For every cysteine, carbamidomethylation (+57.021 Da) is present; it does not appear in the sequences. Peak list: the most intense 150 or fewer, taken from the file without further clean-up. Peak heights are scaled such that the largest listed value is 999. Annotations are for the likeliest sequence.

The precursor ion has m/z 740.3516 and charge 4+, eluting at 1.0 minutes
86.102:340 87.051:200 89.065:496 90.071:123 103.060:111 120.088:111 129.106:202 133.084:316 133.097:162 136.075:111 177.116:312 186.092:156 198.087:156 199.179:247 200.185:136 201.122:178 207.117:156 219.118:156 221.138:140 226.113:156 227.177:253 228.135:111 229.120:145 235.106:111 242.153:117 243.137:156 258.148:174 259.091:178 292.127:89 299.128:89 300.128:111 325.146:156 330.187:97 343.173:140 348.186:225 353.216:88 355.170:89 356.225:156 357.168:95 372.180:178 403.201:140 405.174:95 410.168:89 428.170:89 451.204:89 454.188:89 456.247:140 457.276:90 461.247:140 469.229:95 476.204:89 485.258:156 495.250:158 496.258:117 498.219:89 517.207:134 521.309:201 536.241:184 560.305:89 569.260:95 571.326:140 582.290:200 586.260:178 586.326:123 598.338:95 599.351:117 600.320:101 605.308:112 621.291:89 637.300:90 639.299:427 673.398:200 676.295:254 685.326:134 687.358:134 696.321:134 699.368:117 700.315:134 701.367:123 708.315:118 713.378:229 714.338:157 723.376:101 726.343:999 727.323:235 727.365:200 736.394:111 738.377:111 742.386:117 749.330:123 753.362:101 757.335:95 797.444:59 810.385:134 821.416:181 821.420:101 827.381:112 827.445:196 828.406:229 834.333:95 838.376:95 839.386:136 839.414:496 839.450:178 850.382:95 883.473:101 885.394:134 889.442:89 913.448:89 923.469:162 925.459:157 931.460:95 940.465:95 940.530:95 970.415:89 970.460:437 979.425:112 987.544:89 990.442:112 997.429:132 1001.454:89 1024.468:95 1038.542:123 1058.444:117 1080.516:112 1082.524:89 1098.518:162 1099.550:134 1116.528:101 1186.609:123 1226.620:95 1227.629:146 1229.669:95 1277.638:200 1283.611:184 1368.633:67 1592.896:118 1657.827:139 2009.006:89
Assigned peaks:
y3	348.186
y4	495.250
y5	582.290
y6	639.299
y7	726.343
y8	839.414
y9	970.460
y10	1098.518
y12	1283.611
b2	227.177
b3	356.225
b4	485.258
b5	598.338
b6	713.378
b11	1226.620
y6-H2O	621.291
y7-H2O	708.315
y8-H2O	821.416
y10-H2O	1080.516
y19-NH3²⁺	1001.454
b7-NH3	810.385
b8-NH3	923.469
b15-H2O	1657.827
a2	199.179
internal-GSF	292.127
internal-NGQ	300.128
Likeliest peptide: LLEELDNIANTTSFNGQQMLSGSFSNK (99%)
Chemical formula: C126H200N34O46S
Error: -10.3 ppm
Intensity explained: 27%
Cleavages seen: 15 of 26
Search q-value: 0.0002
Organism: Helicobacter pylori
Precursor neutral mass: 2957.377 Da
Residues the ladder does not order: N7-T11, T12-N15, G16-Q17, S25-K27

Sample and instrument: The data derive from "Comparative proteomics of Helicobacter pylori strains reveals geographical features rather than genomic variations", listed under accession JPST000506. Recorded for this sample: organism: Helicobacter pylori. Proteins were digested with trypsin.